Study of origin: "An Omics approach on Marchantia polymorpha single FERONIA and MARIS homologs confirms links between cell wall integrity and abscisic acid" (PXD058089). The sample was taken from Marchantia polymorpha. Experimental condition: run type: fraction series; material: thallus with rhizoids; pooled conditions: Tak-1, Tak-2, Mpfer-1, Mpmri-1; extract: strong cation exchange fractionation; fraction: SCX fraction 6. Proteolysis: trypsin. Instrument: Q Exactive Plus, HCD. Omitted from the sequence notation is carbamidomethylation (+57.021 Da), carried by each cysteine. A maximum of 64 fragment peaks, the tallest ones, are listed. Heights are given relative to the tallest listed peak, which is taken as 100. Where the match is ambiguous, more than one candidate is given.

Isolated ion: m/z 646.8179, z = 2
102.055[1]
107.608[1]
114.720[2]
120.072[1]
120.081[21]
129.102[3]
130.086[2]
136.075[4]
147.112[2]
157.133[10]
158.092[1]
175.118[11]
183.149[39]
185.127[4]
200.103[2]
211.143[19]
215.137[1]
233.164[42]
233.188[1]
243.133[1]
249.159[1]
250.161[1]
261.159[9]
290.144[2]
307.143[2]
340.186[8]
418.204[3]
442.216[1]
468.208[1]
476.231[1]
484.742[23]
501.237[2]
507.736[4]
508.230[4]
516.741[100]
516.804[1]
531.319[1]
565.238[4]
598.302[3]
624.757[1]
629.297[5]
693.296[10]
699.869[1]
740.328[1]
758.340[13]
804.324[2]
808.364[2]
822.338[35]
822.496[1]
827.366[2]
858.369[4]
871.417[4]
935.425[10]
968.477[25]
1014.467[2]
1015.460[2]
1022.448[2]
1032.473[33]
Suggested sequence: FIPIEQM[Oxidation]QDR (0.99)
Modified residues: oxidation on M7
Elemental formula: C56H89N15O18S
Theoretical neutral mass: 1291.6231 Da
Matched intensity: 87%
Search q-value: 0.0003
Measured neutral mass: 1291.621 Da
Residues whose order the peaks leave open: F1-I2
Peak annotations: 102.055 is E immonium; 120.081 is F immonium; 158.092 is y1-NH3; 175.118 is y1; 183.149 is internal IP-CO; 211.143 is internal IP; 215.137 is internal IE-CO; 233.164 is a2; 243.133 is internal IE; 261.159 is b2; 290.144 is y2; 340.186 is internal PIE; 418.204 is y3; 484.742 is y8-CH4SO++; 501.237 is y4-CH4SO; 507.736 is y8-H2O++; 508.230 is y8-NH3++; 516.741 is y8++; 565.238 is y4; 629.297 is y5-CH4SO; 693.296 is y5; 758.340 is y6-CH4SO; 804.324 is y6-H2O; 822.338 is y6; 935.425 is y7; 968.477 is y8-CH4SO; 1014.467 is y8-H2O; 1032.473 is y8